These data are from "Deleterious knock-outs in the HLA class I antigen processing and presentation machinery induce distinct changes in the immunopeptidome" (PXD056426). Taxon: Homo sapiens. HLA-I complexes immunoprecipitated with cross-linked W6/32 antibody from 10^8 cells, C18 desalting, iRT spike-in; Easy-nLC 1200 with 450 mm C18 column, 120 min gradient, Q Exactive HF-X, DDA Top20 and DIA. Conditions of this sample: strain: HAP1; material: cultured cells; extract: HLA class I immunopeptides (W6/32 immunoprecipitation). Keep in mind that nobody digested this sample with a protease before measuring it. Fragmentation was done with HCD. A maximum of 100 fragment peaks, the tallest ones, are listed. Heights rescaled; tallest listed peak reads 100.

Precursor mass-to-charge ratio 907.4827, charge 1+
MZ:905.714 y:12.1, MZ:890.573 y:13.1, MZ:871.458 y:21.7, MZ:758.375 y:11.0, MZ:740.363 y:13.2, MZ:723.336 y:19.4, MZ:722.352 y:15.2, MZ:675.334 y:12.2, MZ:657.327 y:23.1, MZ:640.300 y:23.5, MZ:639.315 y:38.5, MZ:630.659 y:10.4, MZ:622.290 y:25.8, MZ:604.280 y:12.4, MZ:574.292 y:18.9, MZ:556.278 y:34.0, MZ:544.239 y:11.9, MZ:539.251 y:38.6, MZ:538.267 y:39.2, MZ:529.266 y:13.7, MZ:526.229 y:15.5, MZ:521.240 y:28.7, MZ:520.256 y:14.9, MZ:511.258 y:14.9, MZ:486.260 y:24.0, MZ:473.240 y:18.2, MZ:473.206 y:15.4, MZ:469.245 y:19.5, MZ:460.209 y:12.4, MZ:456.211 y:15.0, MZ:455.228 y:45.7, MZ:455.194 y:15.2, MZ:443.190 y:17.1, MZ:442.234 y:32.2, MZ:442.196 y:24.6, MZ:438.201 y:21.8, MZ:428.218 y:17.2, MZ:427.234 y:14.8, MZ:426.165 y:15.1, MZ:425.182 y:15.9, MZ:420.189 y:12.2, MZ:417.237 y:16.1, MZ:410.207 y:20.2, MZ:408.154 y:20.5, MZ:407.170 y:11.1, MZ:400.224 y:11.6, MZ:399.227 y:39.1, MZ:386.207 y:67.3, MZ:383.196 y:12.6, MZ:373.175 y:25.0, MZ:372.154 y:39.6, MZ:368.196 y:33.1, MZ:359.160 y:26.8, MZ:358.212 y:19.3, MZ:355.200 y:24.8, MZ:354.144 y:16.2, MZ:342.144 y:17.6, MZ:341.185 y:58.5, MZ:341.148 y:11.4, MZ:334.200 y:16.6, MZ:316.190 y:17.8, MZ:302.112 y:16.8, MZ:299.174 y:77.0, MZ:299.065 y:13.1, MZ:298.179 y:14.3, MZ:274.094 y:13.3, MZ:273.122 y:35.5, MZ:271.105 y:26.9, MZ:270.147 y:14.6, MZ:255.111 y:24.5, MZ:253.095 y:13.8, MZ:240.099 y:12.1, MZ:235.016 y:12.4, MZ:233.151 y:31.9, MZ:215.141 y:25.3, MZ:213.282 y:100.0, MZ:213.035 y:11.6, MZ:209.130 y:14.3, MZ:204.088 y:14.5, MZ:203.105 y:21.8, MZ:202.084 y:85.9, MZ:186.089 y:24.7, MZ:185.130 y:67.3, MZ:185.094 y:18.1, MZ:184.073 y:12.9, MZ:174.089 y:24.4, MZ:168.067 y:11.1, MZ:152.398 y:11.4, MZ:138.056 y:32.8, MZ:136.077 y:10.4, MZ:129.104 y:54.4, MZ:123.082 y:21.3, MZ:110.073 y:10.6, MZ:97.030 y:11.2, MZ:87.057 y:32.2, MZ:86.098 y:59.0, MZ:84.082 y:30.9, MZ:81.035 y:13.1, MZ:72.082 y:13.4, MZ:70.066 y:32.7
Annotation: 86.098 Imm-L/I | 87.057 Imm-N | 185.130 b2+ | 215.141 y2-H2O+ | 233.151 y2+ | 255.111 internal ANS-H2O | 273.122 internal ANS | 299.174 b3+ | 316.190 y3-H2O+ | 334.200 y3+ | 358.212 a4+ | 368.196 b4-H2O+ | 386.207 b4+ | 417.237 y4-H2O+ | 455.228 b5-H2O+ | 456.211 b5-NH3+ | 473.240 b5+ | 556.278 b6-H2O+ | 574.292 b6+ | 657.327 b7-H2O+ | 675.334 b7+ | 758.375 b8-H2O+
What it could be:
#1 LANSSTTTL (99%)
Modified residues: none | Elemental formula: C37H66N10O16 | Precursor error: +10.6 ppm | Share of listed intensity explained: 29% | Cleavages seen: 6 of 8 | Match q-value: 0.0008 | Protein match: Protein PRRC2B (PRRC2B, Q5JSZ5)